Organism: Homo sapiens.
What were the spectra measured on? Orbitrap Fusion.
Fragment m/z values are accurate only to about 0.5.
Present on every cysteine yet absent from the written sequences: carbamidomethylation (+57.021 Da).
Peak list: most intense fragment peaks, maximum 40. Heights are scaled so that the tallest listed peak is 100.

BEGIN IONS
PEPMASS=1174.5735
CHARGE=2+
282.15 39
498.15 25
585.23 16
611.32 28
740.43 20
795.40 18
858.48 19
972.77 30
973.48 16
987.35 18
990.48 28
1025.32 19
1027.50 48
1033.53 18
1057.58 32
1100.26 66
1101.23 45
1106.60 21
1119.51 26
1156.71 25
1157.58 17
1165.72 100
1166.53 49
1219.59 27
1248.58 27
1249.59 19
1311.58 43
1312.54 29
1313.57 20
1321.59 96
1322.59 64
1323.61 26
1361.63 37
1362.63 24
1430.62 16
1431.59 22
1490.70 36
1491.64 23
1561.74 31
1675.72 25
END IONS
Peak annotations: 498.15 y4, 611.32 y5, 740.43 y6, 990.48 y8, 1119.51 y9, 1248.58 y10, 1361.63 y11, 1490.70 y12, 1561.74 y13, 1675.72 y14, 1106.60 y18++, 987.35 b8, 973.48 y8-NH3, 858.48 y7-H2O or b7, 1165.72 precursor-H2O++, 1249.59 y10 iso1, 1362.63 y11 iso1, 1491.64 y12 iso1
Match: K[Label:13C(6)15N(2)]FEEMNAELEENK[Label:13C(6)15N(2)]ELAQNR[Label:13C(6)15N(4)] (prob. 0.99)
Chemical formula: C79[13C]18H156N20[15N]8O36S; Explained intensity: 40%; Protein match: E3 ubiquitin-protein ligase BRE1A (RNF20, Q5VTR2); Protein positions: 324-342; Species: Homo sapiens; Precursor neutral mass: 2347.132 Da; Residues the ladder does not order: F2-M5, N12-K13, A16-R19